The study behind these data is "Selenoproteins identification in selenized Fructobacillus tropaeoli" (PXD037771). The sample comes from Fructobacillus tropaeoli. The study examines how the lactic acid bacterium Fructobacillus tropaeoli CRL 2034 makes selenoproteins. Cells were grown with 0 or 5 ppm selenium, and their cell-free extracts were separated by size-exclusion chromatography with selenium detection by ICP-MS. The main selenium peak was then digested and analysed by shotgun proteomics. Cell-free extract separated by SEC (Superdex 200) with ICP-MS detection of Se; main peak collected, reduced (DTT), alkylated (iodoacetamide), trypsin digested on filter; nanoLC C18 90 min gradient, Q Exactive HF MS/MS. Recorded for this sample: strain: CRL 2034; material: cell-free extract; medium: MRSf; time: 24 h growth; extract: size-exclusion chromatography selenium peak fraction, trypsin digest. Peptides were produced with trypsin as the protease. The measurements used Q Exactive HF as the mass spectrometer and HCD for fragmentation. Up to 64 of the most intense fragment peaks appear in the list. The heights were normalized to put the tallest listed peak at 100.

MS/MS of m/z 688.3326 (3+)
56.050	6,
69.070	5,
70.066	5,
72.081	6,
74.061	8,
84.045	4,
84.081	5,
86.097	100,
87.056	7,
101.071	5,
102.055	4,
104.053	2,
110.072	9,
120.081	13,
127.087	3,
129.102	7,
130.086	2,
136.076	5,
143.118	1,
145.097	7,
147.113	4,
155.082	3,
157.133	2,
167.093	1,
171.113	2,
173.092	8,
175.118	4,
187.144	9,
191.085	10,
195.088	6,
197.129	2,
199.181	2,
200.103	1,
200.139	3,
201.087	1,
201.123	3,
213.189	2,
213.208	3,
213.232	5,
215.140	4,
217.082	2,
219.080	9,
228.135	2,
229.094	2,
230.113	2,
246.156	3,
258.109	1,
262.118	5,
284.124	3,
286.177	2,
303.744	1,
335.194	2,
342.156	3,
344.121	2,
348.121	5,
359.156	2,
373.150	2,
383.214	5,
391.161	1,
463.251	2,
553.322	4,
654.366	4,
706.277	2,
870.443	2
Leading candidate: M[Oxidation]AETQEFNIISETGIHAR - 0.85
Precursor mass error: -1.4 ppm; Intensity explained: 70%; Backbone bonds with an ion: 9 of 17; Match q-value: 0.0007; From protein: Phosphocarrier protein HPr (FTRO_0040660, A0A3F3H1B3); Residues: 1-18; Neutral mass: 2061.976 Da
Labelled peaks: Imm-L/I at 86.097; Imm-F at 120.081; a2 at 191.085; b2 at 219.080; Imm-H at 110.072; int(AE-CO) at 173.092; Imm-T at 74.061; Imm-N at 87.056; Imm-Q at 101.071; int(FN) at 262.118; b3 at 348.121; y3 at 383.214; y5 at 553.322; y6 at 654.366; y1 at 175.118; Imm-E-H2O at 84.045; Imm-E at 102.055; b2-CH4SO at 155.082; int(NI-CO) at 200.139; y2 at 246.156; int(IS) at 201.123; b3-CH4SO at 284.124; int(TQ) at 230.113; int(ETQ) at 359.156; int(NI) at 228.135; Imm-M at 104.053; y8 at 870.443; int(SE) at 217.082; int(GI) at 171.113; b6 at 706.277; int(EFN-H2O) at 373.150; int(QE) at 258.109; int(EFN) at 391.161; int(AE) at 201.087; int(GI-CO) at 143.118